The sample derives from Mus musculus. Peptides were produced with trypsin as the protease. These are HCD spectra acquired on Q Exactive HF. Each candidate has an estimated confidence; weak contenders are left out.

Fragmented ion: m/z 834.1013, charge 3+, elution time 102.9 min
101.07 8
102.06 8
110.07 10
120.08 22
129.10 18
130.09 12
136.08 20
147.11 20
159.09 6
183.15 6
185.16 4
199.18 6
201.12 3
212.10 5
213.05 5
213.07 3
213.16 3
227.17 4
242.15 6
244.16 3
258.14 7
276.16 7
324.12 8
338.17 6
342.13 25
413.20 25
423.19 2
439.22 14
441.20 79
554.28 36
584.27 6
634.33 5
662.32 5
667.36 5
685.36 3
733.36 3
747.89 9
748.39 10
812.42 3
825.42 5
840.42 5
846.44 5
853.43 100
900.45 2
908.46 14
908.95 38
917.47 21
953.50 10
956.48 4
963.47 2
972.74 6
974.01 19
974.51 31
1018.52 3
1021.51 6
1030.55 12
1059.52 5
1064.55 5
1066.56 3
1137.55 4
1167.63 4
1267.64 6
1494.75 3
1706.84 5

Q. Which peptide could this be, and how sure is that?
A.
- [Gln->pyro-Glu]-QTEVLLQPNPNARIEEFVYEK, 0.99

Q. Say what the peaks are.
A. {"147.11": "y1", "276.16": "y2", "439.22": "y3", "685.36": "y5", "747.89": "y12 2+", "853.43": "y14 2+", "917.47": "y15 2+", "974.01": "y16 2+", "1030.55": "y17 2+", "342.13": "b3", "441.20": "b4", "554.28": "b5", "667.36": "b6", "908.46": "b16 2+", "129.10": "y1-H2O", "130.09": "y1-NH3", "258.14": "y2-H2O", "908.95": "y15-NH3 2+", "324.12": "b3-H2O", "423.19": "b4-H2O", "413.20": "a4", "185.16": "int VL-CO", "199.18": "int LL-CO", "212.10": "int PN", "213.16": "int VL", "227.17": "int LL", "242.15": "int LQ", "101.07": "immonium Q", "102.06": "immonium E", "120.08": "immonium F", "136.08": "immonium Y", "748.39": "y12 2+ M+1", "974.51": "y16 2+ M+1"}

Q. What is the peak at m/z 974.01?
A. Peak at m/z 974.01, assigned y16 2+: the last 16 residues (LQPNPNARIEEFVYEK), charge 2+.

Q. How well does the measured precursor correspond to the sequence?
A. With a calculated m/z of 834.0955, the error comes to +7.0 ppm.

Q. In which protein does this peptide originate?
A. Endophilin-B1 (Sh3glb1, Q9JK48), residues 62 to 82.